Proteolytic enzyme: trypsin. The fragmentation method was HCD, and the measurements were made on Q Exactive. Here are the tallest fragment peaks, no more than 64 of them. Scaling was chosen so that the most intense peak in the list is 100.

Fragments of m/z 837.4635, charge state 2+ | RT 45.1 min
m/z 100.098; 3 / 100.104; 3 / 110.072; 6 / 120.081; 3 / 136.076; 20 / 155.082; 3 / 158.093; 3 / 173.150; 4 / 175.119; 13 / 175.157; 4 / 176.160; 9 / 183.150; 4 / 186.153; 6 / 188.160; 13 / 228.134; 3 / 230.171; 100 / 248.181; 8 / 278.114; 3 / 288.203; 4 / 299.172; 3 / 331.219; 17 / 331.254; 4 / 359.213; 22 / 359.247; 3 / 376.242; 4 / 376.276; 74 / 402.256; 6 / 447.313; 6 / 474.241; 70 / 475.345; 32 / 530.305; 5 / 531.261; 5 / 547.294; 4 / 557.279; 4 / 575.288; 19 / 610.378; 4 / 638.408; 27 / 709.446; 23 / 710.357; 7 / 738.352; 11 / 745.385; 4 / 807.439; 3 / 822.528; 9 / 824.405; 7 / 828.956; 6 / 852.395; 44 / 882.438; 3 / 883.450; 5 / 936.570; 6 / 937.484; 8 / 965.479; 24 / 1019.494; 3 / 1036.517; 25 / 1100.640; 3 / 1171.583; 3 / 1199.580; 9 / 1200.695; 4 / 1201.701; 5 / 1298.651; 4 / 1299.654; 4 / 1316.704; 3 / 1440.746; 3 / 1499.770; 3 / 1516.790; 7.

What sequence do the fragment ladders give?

Charge 2+ and m/z 837.4635 put the neutral mass of the precursor at 1672.912 Da.

From a start of water plus a proton (19.018), the y ions read from the C-terminal end:
y1 376.276: +357.258 = K(+229.16)
y2 475.345: +99.069 = V
y3 638.408: +163.063 = Y
y4 709.446: +71.038 = A
y5 822.528: +113.082 = L/I
y6 936.570: +114.042 = N
y8 1200.695: +264.125 = perhaps T + Y (order unknown)
The gap from the last y ion to the whole peptide (MH+) is 473.22, which corresponds to perhaps D + E, after taking off the terminal +229.16 (order unknown)

Beginning at a proton (1.007), read the b ions from the N-terminus:
b1 359.213: +358.206 = E with the terminal +229.16
b2 474.241: +115.028 = D
b3 575.288: +101.047 = T
b4 738.352: +163.064 = Y
b5 852.395: +114.043 = N
b6 965.479: +113.084 = L/I
b7 1036.517: +71.038 = A
b8 1199.580: +163.063 = Y
b9 1298.651: +99.071 = V
Last b -> MH+ - H2O (whole peptide): 357.26 = K(+229.16)

Peptide matched to the spectrum: (+229.16)-EDTYNLAYVK(+229.16), computed mass 1672.908 Da. Note that the steps do not separate L from I.

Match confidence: very high, 99%
Peak assignments: cleaved tag at 230.171, y1 at 376.276, b2 at 474.241, b5 at 852.395, y2 at 475.345, y3 at 638.408, b7 at 1036.517, b6 at 965.479, y4 at 709.446, b1 at 359.213, Y immonium at 136.076, b3 at 575.288, a1 at 331.219, b4 at 738.352, y5 at 822.528, b8 at 1199.580, a6 at 937.484, a5 at 824.405, a4 at 710.357, y6 at 936.570, parent-17^2 at 828.956, y8 M+1 at 1201.701, y8 at 1200.695, b9 M+1 at 1299.654, a3 at 547.294, b3-18 at 557.279, b9 at 1298.651, NL internal at 228.134, y1-17 at 359.247, YN internal at 278.114, b7-17 at 1019.494, a8 at 1171.583, NLA internal at 299.172